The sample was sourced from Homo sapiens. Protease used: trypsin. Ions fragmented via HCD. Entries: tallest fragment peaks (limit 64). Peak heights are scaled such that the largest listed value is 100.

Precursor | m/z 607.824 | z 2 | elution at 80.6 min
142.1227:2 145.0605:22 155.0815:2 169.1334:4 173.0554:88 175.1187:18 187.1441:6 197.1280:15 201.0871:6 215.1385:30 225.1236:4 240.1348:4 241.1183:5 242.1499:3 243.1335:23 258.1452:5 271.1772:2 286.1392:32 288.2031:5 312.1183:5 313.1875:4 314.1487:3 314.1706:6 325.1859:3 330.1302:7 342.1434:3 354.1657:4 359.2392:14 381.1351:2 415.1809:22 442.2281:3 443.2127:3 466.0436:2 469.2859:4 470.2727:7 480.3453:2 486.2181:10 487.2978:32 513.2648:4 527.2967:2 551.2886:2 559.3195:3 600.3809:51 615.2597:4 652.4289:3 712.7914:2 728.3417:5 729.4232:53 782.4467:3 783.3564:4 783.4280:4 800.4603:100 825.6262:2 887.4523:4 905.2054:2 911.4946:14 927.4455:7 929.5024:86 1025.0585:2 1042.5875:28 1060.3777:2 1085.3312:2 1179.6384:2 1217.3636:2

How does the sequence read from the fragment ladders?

The precursor at m/z 607.824 with charge 2+ has a neutral mass of 1213.633 Da.

Reading from the C-terminal end, the y series starts at water plus a proton (19.018):
y1 175.1187: +156.1009 = R
y2 288.2031: +113.0844 = L/I
y3 359.2392: +71.0361 = A
y4 487.2978: +128.0586 = Q
y5 600.3809: +113.0831 = L/I
y6 729.4232: +129.0423 = E
y7 800.4603: +71.0371 = A
y8 929.5024: +129.0421 = E
y9 1042.5875: +113.0851 = L/I
MH+ minus the last y ion: 172.05 = a mass that would fit D + G

b-ion ladder, read starting at the N-terminus, from a single proton (1.007):
b? 173.0554: +172.0481 = a mass that would fit D + G
b? 286.1392: +113.0838 = L/I
b? 415.1809: +129.0417 = E
b? 486.2181: +71.0372 = A
b? 615.2597: +129.0416 = E
b? 728.3417: +113.0820 = L/I
b? 927.4455: +199.1038 = a mass that would fit A + Q
Gap from the last b ion to MH+ - H2O: 269.18 = a mass that would fit L/I + R

Together the steps give <gap 172.0481>LEAELQALR, with each open stretch written as its mass. Any L could be I.

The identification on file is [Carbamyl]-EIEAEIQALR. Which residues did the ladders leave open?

Gap 172.0481 -> [Carbamyl]-E (172.048)
Peptide mass: 1213.630 Da (calculated).

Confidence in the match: 99%
Peak assignments:
  175.1187 y1
  288.2031 y2
  359.2392 y3
  487.2978 y4
  600.3809 y5
  729.4232 y6
  800.4603 y7
  929.5024 y8
  1042.5875 y9
  173.0554 b1
  286.1392 b2
  415.1809 b3
  486.2181 b4
  615.2597 b5
  728.3417 b6
  927.4455 b8
  271.1772 y2-17
  469.2859 y4-18
  470.2727 y4-17
  782.4467 y7-18
  783.4280 y7-17
  911.4946 y8-18
  145.0605 a1
  258.1452 a2
  201.0871 internal-EA
  215.1385 internal-IE-28
  225.1236 internal-IE-18
  242.1499 internal-IQ
  243.1335 internal-IE
  312.1183 internal-EAE-18
  313.1875 internal-IQA
  314.1706 internal-IEA
  330.1302 internal-EAE
  442.2281 internal-AEIQ
  443.2127 internal-IEAE